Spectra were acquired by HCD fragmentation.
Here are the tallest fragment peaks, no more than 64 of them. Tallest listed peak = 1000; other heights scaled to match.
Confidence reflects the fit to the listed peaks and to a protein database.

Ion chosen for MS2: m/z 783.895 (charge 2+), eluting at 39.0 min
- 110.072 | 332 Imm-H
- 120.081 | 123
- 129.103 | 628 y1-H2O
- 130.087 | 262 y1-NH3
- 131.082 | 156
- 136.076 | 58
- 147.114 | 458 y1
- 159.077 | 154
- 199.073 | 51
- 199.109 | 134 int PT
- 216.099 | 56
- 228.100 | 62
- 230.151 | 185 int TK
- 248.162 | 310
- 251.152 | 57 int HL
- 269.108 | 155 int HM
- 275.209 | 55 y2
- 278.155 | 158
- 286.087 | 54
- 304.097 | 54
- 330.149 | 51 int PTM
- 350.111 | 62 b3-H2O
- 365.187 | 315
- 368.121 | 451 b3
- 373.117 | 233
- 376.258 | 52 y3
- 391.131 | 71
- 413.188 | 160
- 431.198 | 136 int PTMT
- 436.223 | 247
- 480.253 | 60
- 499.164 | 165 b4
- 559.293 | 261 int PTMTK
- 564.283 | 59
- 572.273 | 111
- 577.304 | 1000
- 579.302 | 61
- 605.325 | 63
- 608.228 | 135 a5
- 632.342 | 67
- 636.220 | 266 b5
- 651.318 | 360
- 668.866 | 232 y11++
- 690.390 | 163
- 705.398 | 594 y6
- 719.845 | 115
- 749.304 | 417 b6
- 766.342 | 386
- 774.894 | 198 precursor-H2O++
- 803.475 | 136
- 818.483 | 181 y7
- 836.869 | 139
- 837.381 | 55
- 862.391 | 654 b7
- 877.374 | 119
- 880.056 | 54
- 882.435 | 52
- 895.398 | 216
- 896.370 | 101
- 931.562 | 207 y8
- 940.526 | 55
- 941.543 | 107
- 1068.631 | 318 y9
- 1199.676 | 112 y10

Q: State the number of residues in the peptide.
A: Length: 13 residues.

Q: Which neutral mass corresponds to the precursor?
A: 1565.775 Da, where the mass equals 2 times (m/z − 1.00728).

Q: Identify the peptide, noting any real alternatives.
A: DDHMHLIPTMTKK
P(correct): 99%

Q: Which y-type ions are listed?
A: y1, y2, y3, y6, y7, y8, y9, y10 and y11.

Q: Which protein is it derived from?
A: Protein FAM136A (FAM136A, Q96C01), residues 116 to 128.

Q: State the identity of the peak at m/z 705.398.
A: The peak at m/z 705.398 belongs to y6, i.e. the last 6 residues (PTMTKK), charge 1+.

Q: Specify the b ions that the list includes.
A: b3, b4, b5, b6 and b7.